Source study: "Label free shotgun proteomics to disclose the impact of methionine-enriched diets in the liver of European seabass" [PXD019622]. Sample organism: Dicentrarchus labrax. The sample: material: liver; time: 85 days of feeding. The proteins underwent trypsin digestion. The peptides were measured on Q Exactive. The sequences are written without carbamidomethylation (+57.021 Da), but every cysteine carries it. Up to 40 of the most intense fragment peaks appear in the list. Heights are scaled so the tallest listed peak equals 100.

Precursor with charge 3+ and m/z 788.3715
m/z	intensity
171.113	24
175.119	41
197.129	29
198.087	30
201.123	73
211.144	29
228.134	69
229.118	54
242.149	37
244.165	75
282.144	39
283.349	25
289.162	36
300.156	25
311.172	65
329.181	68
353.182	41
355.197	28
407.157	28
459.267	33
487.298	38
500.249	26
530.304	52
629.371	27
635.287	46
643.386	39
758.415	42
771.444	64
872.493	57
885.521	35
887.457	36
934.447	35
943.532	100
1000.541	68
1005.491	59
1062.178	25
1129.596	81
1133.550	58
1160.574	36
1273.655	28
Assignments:
m/z 175.119: y1 +R
m/z 459.267: y4 +NGL
m/z 530.304: y5 +A
m/z 629.371: y6 +V
m/z 758.415: y7 +E
m/z 887.457: y8 +E
m/z 1000.541: y9 +L
m/z 1160.574: y10 +C
m/z 1273.655: y11 +L
m/z 228.134: b2 +VQ
m/z 282.144: EVA-H2O internal
m/z 300.156: EVA internal
ID: VQSDSDGCLQLCLEEVANGLR [0.99]
Mods: only the fixed ones
Theoretical neutral mass: 2362.0893 Da
Backbone bonds with an ion: 10 of 20
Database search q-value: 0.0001
Observed mass: 2362.093 Da
Order not shown by the fragments: V1-Q2, S3-Q10, N18-L20
Likely also present: LNTLQALWMMEPK, 2+, precursor 787.91. Ions: y2 244.165, b3 329.181, y5 635.287, y7 934.447, y8 1005.491, y9 1133.550